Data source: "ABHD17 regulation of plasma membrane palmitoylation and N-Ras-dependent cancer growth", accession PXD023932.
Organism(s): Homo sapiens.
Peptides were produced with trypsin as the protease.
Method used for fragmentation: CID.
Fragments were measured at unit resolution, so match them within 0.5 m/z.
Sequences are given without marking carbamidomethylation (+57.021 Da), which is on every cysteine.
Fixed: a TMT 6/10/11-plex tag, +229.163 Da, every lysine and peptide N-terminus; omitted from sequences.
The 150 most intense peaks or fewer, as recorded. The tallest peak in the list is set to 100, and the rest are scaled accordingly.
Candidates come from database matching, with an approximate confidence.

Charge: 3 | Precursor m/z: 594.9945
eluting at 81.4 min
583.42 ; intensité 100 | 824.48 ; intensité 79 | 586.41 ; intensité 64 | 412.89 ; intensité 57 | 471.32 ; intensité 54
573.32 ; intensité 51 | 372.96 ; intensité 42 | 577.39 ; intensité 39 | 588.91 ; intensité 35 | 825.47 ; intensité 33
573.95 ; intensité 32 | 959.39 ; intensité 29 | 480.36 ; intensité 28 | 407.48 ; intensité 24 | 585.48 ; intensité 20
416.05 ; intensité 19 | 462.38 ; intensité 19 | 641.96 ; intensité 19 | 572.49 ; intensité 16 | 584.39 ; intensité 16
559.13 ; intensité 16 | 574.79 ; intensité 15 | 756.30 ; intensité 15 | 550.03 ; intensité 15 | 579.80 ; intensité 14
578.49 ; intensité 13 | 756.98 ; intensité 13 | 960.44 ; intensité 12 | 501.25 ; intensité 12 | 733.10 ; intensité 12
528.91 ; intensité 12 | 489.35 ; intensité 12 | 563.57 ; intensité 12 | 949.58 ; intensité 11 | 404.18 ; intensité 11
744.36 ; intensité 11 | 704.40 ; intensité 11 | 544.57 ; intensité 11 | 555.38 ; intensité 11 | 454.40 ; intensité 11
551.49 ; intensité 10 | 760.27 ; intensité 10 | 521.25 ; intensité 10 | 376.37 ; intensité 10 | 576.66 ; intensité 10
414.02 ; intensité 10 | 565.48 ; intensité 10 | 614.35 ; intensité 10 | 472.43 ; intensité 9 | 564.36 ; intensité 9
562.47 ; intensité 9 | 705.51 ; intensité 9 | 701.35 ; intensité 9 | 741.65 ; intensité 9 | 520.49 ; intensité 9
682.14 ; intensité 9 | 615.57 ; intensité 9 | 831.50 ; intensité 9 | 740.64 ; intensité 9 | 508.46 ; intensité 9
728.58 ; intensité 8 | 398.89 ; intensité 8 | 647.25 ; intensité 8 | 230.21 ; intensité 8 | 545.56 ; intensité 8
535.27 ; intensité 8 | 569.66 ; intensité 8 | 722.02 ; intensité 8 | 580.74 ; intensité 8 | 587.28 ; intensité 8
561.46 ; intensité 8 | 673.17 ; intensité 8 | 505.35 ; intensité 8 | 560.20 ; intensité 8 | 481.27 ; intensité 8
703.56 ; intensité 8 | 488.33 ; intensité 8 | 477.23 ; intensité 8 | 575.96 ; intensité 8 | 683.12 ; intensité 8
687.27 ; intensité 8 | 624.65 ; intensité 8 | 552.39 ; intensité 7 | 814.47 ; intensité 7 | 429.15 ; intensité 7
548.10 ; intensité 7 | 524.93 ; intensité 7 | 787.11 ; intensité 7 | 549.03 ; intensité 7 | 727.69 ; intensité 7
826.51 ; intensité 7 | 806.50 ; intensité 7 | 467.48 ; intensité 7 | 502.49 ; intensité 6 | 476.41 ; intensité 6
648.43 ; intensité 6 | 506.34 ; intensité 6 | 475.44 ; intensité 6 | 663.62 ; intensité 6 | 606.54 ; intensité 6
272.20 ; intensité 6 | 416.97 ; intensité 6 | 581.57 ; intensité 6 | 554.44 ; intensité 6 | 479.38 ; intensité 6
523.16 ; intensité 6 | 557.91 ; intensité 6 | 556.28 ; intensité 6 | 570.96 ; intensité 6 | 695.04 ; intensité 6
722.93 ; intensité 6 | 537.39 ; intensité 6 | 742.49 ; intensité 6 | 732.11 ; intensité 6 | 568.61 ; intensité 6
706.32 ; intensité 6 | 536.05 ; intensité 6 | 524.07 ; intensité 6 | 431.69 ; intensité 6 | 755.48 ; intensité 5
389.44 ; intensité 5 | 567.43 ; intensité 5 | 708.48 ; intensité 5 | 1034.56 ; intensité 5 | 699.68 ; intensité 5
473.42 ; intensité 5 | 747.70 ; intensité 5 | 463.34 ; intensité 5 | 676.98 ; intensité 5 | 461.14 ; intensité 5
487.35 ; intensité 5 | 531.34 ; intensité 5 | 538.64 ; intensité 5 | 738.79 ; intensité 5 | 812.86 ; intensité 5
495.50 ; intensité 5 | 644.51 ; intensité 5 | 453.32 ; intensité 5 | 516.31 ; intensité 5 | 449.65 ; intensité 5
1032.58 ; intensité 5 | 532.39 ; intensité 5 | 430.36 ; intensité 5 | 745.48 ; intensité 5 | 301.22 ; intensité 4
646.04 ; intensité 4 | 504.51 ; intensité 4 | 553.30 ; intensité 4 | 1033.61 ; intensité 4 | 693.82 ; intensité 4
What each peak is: 272.20 [y2] | 372.96 [y3] | 501.25 [y4] | 614.35 [y5] | 824.48 [y7] | 412.89 [y7^2+] | 520.49 [y9^2+] | 301.22 [b1] | 429.15 [b2] | 516.31 [b3] | 573.32 [b4] | 687.27 [b5] | 744.36 [b6] | 831.50 [b7] | 959.39 [b8] | 480.36 [b8^2+] | 528.91 [b9^2+] | 585.48 [b10^2+] | 641.96 [b11^2+] | 756.30 [b13^2+] | 471.32 [b8-18^2+] | 588.91 [parent-18^3+] | 745.48 [b6 iso1] | 825.47 [y7 iso1] | 960.44 [b8 iso1]
Peptide matches:
1) AQSGNGSQPLLQTPR (confidence 99%)
Modified residues: only the fixed ones
Elemental formula: C72[13C]4H128N23[15N]O25
Calculated mass: 1781.9587 Da
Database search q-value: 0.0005
Protein: Protein sprouty homolog 2 (SPRY2, O43597)
Residues: 5-19
Measured neutral mass: 1781.962 Da